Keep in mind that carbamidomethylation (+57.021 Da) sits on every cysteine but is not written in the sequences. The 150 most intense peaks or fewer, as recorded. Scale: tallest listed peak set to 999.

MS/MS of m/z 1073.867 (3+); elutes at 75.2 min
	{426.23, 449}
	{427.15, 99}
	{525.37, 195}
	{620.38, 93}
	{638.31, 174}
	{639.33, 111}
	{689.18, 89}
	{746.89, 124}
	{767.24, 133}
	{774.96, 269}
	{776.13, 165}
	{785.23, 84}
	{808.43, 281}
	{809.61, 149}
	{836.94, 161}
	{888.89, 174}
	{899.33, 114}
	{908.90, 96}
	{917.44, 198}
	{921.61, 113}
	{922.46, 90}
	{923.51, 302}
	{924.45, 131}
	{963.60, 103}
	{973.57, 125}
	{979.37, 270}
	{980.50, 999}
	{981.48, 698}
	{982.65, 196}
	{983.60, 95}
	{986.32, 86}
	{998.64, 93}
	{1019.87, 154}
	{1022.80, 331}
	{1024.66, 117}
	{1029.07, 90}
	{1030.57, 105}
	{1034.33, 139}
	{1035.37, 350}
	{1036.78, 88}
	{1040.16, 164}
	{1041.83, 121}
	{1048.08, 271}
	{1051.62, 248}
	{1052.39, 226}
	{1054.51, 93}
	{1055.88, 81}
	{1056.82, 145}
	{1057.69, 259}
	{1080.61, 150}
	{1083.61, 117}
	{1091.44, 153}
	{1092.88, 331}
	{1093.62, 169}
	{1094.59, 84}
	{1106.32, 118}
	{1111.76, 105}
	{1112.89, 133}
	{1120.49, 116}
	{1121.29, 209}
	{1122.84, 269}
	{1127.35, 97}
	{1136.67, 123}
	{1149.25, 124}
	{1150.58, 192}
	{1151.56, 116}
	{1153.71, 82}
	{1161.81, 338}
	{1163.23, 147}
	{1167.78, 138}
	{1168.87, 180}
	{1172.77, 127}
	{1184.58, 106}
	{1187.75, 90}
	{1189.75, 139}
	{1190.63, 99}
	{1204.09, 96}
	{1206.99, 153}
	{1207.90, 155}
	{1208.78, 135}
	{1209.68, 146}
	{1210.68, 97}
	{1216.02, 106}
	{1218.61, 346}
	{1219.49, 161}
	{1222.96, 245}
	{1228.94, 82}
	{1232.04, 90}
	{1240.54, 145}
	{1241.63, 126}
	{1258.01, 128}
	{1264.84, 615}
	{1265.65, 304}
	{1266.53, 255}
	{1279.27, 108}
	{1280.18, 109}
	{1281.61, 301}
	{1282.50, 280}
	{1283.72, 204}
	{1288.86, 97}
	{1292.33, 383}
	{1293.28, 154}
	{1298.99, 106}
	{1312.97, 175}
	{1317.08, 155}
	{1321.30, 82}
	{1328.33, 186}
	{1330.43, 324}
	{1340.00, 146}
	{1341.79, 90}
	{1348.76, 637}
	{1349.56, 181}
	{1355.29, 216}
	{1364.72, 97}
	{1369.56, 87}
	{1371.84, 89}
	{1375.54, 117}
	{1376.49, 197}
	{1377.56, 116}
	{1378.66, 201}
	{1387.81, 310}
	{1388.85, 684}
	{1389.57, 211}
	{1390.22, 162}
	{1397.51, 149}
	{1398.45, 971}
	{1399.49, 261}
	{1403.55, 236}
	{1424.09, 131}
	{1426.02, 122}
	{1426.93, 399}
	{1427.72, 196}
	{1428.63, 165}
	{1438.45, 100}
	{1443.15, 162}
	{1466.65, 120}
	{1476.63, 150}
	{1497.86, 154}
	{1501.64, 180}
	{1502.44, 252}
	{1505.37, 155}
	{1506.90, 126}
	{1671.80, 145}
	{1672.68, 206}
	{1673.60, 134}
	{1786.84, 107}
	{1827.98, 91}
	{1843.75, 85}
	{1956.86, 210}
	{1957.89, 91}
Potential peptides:
1. FDGFGGGFGGGLGGGFGGGLGGGLGGGIGDGLLVGSEK(+6.02) [0.99]
PTMs: a heavy SILAC label on K38
Molecular formula: C137[13C]6H213N39O46
Theoretical neutral mass: 3218.5728 Da
Bond coverage: 14 of 37
Organism: Mus musculus
Observed mass: 3218.579 Da
Residues whose order the peaks leave open: F1-G5, G6-F8, G11-G15, F16-G18, G19-L20, G21-L24, G31-L33, G35-K38
Assignments: 980.50: y10; 981.48: y10 13C; 1388.85: b34-H2O++; 1348.76: y33++; 1264.84: y14; 426.23: y4; 1035.37: b26++; 1218.61: y30++; 1265.65: y14 13C; 923.51: y9; 808.43: y8; 525.37: y5; 1150.58: y12; 1501.64: b18; 638.31: b7 or y6; 1093.62: y11; 809.61: y8 13C; 1671.80: b20; 1240.54: b15; 1189.75: y29++ or y13-H2O; 924.45: y9 13C; 1241.63: b15 13C; 1149.25: b29++; 1151.56: y12 13C; 1120.49: b28++; 899.33: b10; 427.15: y4 13C; 1369.56: b16-H2O; 1094.59: y11 13C; 785.23: b8

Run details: The sample is from Mus musculus. Sample details: treatment: pulsed SILAC heavy lysine diet. Enzyme: trypsin. For these spectra the fragmentation method was CID. Low-resolution MS/MS; allow 0.5 m/z on fragment masses.